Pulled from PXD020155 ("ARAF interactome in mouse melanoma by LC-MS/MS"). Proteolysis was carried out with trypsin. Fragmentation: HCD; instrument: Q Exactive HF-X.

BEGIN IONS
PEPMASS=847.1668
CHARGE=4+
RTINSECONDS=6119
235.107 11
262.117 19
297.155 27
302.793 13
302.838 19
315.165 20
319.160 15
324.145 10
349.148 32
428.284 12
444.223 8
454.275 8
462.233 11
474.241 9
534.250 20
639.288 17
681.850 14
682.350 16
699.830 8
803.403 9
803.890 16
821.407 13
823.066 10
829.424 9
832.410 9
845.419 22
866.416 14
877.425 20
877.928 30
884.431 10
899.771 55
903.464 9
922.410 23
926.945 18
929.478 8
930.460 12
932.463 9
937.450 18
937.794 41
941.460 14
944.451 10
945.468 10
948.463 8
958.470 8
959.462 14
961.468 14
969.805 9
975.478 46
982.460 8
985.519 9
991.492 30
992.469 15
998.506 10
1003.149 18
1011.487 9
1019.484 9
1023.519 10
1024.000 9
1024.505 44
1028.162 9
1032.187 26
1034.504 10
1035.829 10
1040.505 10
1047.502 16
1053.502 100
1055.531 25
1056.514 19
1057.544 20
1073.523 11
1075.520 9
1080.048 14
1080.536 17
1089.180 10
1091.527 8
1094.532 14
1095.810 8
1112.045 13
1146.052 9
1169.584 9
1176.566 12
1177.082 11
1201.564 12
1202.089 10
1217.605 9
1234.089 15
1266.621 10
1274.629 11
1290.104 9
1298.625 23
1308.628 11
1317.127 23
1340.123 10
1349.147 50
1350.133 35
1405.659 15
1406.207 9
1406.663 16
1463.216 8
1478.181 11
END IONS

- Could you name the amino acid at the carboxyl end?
  It is lysine (K).

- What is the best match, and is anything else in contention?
  NLSFNITEDELKEVFEDAM[Oxidation]EIRLVSQDGK - very high, 99%

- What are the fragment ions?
  m/z 297.155: b3-H2O
m/z 315.165: b3
m/z 319.160: y3
m/z 349.148: int(SFN)
m/z 444.223: b4-H2O
m/z 462.233: b4
m/z 534.250: y5
m/z 681.850: y12^2
m/z 682.350: y12^2 M+1
m/z 803.890: y14^2
m/z 823.066: y21^3
m/z 845.419: y15-CH4SO^2
m/z 877.425: y15^2
m/z 877.928: y15^2 M+1
m/z 899.771: y23^3
m/z 926.945: y16^2
m/z 937.450: y24^3
m/z 975.478: y25^3
m/z 982.460: y17-H2O^2
m/z 991.492: y17^2
m/z 1024.505: y26^3
m/z 1053.502: y27^3
m/z 1055.531: y18^2
m/z 1080.536: b28^3
m/z 1234.089: y21^2
m/z 1266.621: y22-CH4SO^2
m/z 1274.629: y11-NH3
m/z 1290.104: y22-NH3^2
m/z 1298.625: y22^2
m/z 1340.123: y23-H2O^2
m/z 1349.147: y23^2

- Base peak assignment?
  Ion y27^3 is the peak at m/z 1053.502: the last 27 residues (SFNITEDELKEVFEDAMEIRLVSQDGK), charge 3+.